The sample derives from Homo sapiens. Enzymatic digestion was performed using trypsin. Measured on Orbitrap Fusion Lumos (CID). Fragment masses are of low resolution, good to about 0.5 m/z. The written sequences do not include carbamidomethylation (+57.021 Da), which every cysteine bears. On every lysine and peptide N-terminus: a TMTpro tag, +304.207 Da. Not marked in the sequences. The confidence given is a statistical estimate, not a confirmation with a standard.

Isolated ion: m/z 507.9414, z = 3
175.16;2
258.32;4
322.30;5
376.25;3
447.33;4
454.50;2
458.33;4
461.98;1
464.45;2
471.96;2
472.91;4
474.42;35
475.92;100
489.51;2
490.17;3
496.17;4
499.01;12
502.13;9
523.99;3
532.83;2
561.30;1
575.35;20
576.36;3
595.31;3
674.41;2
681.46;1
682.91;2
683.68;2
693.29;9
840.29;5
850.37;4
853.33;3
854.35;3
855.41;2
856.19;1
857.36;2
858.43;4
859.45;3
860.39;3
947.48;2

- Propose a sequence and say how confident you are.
  AAQPPASHGPER
Posterior probability: 99%

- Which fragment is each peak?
  175.16,y1
458.33,y4
595.31,y5
850.37,y8
947.48,y9
474.42,y9(2+)
376.25,b1
447.33,b2
575.35,b3
674.41,b11(2+)
502.13,prec-H2O(3+)
576.36,b3 isotope